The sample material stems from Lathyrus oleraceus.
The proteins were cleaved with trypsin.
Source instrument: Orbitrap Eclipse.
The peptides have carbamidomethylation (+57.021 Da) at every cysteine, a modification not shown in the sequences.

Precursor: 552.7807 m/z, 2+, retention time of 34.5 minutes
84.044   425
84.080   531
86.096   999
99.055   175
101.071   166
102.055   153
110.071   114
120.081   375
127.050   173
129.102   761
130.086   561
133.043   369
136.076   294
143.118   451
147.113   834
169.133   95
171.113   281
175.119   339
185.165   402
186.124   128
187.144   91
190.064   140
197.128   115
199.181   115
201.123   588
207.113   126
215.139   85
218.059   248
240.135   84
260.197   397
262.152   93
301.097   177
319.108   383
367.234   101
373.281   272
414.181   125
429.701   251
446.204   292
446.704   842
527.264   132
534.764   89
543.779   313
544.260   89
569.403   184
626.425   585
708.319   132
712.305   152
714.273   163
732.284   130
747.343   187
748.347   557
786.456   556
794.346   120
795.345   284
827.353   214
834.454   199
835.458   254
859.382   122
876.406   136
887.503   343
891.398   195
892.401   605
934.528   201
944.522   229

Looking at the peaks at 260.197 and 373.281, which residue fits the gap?
A residue mass of 113.084, that of leucine or isoleucine (L/I), matches the observed gap of 113.084.

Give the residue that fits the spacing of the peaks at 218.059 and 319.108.
Gap of 101.049 observed, consistent with residue mass 101.048 for threonine (T).

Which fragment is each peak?
84.080 immonium K-NH3 | 86.096 immonium L/I | 129.102 y1-H2O | 130.086 y1-NH3 | 133.043 a1 | 147.113 y1 | 190.064 a2 | 218.059 b2 | 260.197 y2 | 301.097 b3-H2O | 319.108 b3 | 367.234 internal GPVL | 373.281 y3 | 414.181 internal CGPV | 543.779 parent-H2O^2 | 569.403 y5 | 626.425 y6 | 714.273 b7-H2O | 732.284 b7 | 786.456 y7 | 827.353 b8-H2O | 887.503 y8 | 944.522 y9

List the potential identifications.
CGTCGPVLIK (prob. 99%)

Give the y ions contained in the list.
y1, y2, y3, y5, y6, y7, y8 and y9.

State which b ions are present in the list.
b2, b3 and b7.

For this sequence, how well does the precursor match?
That is an error of +0.1 ppm, since the calculated m/z is 552.7806.